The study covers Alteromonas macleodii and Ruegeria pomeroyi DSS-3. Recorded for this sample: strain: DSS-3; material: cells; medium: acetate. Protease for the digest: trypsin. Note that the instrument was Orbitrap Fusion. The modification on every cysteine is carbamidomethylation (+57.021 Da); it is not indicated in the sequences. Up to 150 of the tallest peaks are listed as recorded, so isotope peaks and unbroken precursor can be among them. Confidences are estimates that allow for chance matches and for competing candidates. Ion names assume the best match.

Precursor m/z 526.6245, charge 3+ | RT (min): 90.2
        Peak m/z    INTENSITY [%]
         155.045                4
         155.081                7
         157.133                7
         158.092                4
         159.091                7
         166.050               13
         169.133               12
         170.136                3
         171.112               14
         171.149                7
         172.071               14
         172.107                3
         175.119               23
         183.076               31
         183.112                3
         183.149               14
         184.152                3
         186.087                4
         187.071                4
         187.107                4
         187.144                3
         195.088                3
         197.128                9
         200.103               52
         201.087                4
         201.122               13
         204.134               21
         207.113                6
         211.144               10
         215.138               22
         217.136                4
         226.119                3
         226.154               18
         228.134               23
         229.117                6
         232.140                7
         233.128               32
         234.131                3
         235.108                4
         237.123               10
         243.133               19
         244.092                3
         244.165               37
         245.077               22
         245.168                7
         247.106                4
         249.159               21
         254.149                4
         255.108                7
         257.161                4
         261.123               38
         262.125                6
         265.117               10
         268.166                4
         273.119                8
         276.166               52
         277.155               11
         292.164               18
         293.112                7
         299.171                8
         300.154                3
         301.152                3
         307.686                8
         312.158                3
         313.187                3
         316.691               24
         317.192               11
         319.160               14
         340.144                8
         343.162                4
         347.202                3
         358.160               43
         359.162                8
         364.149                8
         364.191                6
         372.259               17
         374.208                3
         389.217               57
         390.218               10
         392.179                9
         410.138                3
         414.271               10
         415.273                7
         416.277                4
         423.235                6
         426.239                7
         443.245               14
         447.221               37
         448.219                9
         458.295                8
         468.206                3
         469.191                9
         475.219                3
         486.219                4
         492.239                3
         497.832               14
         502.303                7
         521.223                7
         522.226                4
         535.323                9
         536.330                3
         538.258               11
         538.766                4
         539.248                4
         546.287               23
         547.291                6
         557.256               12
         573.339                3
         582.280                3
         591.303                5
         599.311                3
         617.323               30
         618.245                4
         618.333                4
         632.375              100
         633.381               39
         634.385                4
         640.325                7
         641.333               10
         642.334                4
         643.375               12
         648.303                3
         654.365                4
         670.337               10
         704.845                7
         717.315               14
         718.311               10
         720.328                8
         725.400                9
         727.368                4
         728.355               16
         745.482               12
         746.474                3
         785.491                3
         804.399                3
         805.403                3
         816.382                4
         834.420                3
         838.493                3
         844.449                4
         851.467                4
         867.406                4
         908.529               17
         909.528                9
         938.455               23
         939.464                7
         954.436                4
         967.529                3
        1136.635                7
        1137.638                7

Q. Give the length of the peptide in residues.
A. The peptide is 13 residues long.

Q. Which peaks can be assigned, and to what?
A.
* 172.107 = a2
* 183.076 = b2-NH3
* 200.103 = b2
* 226.154 = y2-H2O
* 244.165 = y2
* 245.168 = y2 isotope
* 268.166 = y4++
* 313.187 = b3
* 316.691 = y5++
* 317.192 = y5++ isotope
* 358.160 = internal LED
* 359.162 = internal LED isotope
* 372.259 = y3
* 374.208 = internal YLP
* 389.217 = internal PYK
* 390.218 = internal PYK isotope
* 392.179 = internal DIY
* 486.219 = internal QLED
* 502.303 = internal LPYK
* 521.223 = internal EDIY
* 522.226 = internal EDIY isotope
* 535.323 = y4
* 536.330 = y4 isotope
* 539.248 = b5-H2O
* 557.256 = b5
* 632.375 = y5
* 633.381 = y5 isotope
* 634.385 = y5 2nd isotope
* 670.337 = b6
* 816.382 = b7-NH3
* 908.529 = y7
* 909.528 = y7 isotope
* 1136.635 = y9
* 1137.638 = y9 isotope

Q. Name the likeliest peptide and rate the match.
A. AQLEDIYLPYKPK (confident)

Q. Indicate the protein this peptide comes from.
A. Small ribosomal subunit protein bS1 (SPOA0306, Q5LKS3, Ruegeria pomeroyi), residues 96 to 108.

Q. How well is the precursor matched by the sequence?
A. The deviation from the calculated m/z of 526.6240 is +1.0 ppm.